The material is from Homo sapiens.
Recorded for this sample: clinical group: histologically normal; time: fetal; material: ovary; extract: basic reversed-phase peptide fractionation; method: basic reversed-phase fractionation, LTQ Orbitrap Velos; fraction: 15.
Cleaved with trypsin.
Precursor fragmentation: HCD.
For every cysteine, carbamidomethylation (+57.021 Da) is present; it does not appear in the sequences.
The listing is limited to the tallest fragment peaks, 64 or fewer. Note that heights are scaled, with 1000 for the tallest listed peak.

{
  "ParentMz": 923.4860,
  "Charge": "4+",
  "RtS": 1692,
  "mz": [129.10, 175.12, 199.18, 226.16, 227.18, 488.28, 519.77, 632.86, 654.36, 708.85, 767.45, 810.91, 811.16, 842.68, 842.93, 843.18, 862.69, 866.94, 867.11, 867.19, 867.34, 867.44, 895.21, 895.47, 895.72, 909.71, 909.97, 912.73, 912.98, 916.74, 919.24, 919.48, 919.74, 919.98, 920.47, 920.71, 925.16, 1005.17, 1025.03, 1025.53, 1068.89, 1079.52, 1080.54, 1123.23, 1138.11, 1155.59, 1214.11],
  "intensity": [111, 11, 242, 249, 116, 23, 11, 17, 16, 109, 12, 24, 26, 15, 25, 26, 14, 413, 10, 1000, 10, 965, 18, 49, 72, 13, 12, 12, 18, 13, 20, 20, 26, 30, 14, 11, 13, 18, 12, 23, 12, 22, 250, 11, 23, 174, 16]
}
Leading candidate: IIPKPEFPRADGIVPETWIDGPKDTSVEDALER
Chance of being right: 90%
Elemental formula: C166H260N42O53
Precursor mass error: +5.6 ppm
Matched intensity: 86%
Cleavages seen: 11 of 32
Protein: Large ribosomal subunit protein uL24m (MRPL24, Q96A35)
Protein positions: 153-185
Species: Homo sapiens
Observed mass: 3689.915 Da
Order not shown by the fragments: P5-E6, F7-D11, G12-V14, P15-D20, G21-T25, S26-D29, A30-E32
Explained peaks:
* 175.12 = y1
* 488.28 = y4
* 708.85 = y13++
* 1079.52 = y19++
* 1214.11 = y22++
* 1005.17 = y27+++
* 1080.54 = y29+++
* 1123.23 = y30+++
* 842.68 = y30++++
* 1155.59 = y31+++
* 866.94 = y31++++
* 895.21 = y32++++
* 227.18 = b2
* 632.86 = b11++
* 767.45 = b14++
* 1138.11 = b20++
* 925.16 = b25+++
* 199.18 = a2
* 919.24 = parent-NH3++++
* 842.93 = y30++++ 13C
* 843.18 = y30++++ 13C2
* 867.19 = y31++++ 13C
* 867.44 = y31++++ 13C2
* 895.47 = y32++++ 13C
* 895.72 = y32++++ 13C2
* 919.48 = parent-NH3++++ 13C
* 919.74 = parent-NH3++++ 13C2
* 919.98 = parent-NH3++++ 13C3